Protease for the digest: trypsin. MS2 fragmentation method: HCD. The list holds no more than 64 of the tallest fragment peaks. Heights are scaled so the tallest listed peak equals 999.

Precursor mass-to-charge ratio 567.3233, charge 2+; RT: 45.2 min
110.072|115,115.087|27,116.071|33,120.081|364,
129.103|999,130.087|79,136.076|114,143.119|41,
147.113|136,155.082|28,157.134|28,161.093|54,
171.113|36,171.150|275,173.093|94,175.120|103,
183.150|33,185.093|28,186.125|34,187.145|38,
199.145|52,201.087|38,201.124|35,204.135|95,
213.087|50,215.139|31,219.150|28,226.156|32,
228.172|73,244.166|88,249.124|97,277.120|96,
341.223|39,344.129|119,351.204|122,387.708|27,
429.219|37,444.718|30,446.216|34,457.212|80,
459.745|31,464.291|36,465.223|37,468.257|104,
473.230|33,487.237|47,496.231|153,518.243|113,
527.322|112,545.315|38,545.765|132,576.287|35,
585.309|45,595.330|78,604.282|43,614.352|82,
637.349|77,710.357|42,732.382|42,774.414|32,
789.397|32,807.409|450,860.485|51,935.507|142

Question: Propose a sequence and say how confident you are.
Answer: VVKPDMLFGK
Reliability: confident, 99%
Other contenders: none

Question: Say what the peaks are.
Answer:
imm(F) 120.081
y1-H2O 129.103
y1-NH3 130.087
y1 147.113
a2 171.150
y2-H2O 186.125
b2 199.145
y2 204.135
internal PDM 344.129
y3 351.204
internal PDML 457.212
y8-NH3++ 459.745
y4 464.291
y8++ 468.257
y5 595.330
internal PDMLF 604.282
y6 710.357
y7-H2O 789.397
y7 807.409
y8 935.507

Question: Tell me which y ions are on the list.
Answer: y1, y2, y3, y4, y5, y6, y7 and y8.